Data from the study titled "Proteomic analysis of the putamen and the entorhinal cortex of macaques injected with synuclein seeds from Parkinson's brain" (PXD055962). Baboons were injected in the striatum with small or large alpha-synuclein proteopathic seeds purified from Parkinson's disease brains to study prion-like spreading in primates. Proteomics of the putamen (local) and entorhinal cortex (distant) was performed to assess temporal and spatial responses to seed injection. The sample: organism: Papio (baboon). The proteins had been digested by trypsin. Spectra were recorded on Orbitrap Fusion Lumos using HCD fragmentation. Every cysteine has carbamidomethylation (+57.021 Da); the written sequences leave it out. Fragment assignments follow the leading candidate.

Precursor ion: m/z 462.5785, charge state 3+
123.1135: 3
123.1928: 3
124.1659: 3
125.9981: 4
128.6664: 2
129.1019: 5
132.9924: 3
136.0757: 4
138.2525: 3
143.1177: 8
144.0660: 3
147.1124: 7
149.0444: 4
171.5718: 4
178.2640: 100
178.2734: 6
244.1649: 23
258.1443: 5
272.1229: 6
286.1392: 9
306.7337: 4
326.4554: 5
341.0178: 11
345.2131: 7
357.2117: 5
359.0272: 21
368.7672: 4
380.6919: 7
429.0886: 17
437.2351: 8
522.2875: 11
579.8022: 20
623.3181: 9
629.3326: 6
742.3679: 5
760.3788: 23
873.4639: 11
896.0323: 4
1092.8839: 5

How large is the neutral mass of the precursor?
Applying (m/z − 1.00728) × 3 yields 1384.714 Da.

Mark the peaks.
y(1) +K 147.1124
y(2) +P 244.1649
y(3) +T 345.2131
y(5) +MF 623.3181
y(6) +H 760.3788
y(6) 2+ 380.6919
y(7) +L 873.4639
y(7) 2+ 437.2351
y(9) 2+ +GI 522.2875
y(10) 2+ +D 579.8022
y(11) 2+ +V 629.3326
y(1)-H2O 129.1019
y(6)-H2O 742.3679
int. VDG 272.1229
int. AVD 286.1392

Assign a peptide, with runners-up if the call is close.
GAVDGILHMFTPK
Probability correct: 99%
Could also be: none close

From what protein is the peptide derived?
Transporter (SLC6A17, A0A096N2L2, Papio anubis), residues 276 to 288.

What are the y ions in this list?
y1, y2, y3, y5, y6, y7, y9, y10 and y11.

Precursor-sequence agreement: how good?
The deviation from the calculated m/z of 462.5797 is -2.6 ppm.